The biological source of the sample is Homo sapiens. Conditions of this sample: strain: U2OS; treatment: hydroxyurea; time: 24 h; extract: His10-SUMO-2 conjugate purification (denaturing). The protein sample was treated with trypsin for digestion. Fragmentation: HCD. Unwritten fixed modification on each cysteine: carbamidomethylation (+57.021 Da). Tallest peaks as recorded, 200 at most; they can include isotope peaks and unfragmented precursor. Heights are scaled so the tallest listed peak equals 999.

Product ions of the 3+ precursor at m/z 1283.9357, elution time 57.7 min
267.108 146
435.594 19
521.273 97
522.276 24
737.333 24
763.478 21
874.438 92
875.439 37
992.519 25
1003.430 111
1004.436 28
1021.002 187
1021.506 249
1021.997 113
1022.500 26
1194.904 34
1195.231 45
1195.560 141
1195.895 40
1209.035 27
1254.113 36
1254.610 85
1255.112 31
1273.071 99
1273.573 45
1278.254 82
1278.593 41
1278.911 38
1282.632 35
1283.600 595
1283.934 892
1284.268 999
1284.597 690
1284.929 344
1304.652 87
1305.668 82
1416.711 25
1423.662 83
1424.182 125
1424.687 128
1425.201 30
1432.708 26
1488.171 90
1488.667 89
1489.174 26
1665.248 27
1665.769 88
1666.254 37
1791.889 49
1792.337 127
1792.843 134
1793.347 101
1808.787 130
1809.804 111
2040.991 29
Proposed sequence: HEPYGQQYPGQGPPSGQPPYGGHQPGLYPQQPNYK picked at isotope +1, low
Measured neutral mass: 3848.785 Da (M+1 peak)
Interpreted peaks:
1284.268 precursor+++ iso2
1283.934 precursor+++ iso1
1284.597 precursor+++ iso3
1283.600 precursor+++
1021.506 y18++ iso1
1021.002 y18++
267.108 b2+
1808.787 b17+
1809.804 b17+ iso1
1003.430 b8+
1273.071 b24++
521.273 y4+
874.438 y7+
1488.171 b28++
1488.667 b28++ iso1
1304.652 y11+
1254.610 y23++ iso1
1423.662 y27++
1273.573 b24++ iso1
875.439 y7+ iso1
1254.113 y23++
1255.112 y23++ iso2
2040.991 y18+
1004.436 b8+ iso1
1209.035 b23++
1489.174 b28++ iso2
1432.708 y12+
522.276 y4+ iso1